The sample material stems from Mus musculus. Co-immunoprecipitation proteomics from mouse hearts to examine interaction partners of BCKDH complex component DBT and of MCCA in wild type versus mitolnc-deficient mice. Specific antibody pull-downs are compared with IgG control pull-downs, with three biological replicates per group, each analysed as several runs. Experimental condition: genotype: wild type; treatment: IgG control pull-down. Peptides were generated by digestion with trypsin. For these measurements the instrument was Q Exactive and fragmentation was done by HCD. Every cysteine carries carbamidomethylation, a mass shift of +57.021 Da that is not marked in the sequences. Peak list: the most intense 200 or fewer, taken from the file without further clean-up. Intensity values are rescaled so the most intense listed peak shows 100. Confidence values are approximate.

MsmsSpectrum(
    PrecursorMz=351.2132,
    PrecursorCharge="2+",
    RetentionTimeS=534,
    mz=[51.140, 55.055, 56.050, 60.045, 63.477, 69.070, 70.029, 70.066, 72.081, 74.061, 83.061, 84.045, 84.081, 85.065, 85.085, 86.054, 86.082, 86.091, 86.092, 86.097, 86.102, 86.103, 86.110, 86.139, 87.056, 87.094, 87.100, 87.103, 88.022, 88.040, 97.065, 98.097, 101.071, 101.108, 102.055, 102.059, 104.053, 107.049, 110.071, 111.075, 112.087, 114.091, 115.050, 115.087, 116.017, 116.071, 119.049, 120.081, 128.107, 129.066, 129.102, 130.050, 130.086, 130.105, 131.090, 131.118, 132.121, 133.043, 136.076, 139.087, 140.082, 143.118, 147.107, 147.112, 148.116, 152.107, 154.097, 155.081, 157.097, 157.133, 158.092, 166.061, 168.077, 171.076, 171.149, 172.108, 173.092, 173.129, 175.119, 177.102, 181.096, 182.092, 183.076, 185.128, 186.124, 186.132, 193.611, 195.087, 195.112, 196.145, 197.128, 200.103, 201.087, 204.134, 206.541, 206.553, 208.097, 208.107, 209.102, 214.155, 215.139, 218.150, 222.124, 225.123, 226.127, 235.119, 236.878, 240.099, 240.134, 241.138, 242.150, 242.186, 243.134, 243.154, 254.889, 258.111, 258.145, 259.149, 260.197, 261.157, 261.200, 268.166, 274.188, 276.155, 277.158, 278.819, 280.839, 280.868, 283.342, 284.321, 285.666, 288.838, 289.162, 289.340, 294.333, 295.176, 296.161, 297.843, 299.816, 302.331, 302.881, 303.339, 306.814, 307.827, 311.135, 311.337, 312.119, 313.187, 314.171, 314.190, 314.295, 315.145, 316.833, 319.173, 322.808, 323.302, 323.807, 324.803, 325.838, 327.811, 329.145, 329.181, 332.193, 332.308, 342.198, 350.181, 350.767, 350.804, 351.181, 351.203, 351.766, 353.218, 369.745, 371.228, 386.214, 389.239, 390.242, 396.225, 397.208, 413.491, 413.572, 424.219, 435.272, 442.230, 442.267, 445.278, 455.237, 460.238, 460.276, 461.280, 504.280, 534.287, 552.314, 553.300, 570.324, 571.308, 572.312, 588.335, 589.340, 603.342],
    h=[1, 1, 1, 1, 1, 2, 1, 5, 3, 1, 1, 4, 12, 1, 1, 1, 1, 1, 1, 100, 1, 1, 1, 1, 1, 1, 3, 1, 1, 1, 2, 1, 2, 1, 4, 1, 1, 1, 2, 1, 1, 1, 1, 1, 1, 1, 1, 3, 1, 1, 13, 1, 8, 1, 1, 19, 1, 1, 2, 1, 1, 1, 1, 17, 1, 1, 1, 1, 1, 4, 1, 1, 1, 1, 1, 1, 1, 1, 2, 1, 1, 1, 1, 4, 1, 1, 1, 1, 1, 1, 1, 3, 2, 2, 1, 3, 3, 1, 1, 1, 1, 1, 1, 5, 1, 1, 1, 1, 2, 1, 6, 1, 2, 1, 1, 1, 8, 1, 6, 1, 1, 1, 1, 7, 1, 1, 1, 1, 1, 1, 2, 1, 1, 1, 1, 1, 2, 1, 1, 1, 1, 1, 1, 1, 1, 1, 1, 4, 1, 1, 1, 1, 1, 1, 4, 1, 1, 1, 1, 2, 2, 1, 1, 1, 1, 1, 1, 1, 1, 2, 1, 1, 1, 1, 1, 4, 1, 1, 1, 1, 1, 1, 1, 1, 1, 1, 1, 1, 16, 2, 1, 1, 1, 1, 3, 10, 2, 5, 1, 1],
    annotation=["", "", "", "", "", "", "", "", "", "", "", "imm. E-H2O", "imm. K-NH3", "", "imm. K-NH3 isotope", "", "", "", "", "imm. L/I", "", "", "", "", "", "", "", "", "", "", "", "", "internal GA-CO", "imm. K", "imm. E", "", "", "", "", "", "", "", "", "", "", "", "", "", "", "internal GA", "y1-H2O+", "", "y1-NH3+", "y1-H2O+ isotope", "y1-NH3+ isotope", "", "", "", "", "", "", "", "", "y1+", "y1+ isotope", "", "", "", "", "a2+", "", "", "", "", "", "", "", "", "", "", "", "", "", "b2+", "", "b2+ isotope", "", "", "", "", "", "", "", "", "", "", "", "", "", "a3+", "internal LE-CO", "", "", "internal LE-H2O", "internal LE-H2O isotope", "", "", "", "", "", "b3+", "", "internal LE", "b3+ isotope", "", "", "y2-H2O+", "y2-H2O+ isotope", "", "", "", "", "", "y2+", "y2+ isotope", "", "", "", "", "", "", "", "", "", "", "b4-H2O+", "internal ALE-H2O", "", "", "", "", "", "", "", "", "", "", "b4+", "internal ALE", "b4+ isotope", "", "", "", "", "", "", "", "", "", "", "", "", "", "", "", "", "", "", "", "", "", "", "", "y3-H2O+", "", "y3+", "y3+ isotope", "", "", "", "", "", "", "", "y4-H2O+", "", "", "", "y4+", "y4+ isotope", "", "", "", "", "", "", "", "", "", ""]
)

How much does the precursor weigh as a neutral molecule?
The value is 700.412 Da, the product of (m/z − 1.00728) and 2.

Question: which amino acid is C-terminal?
Residue: lysine (K).

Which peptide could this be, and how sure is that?
ALGALEK (confidence 0.85); LAGALEK (confidence 0.10)

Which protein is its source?
Leucine-rich repeat flightless-interacting protein 2 (Lrrfip2, A0A668KLE1), residues 487 to 493.

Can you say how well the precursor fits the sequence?
Theoretical m/z 351.2132; mass error -0.1 ppm.

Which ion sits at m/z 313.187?
m/z 313.187 represents b4+, namely the first 4 residues (ALGA), charge 1+.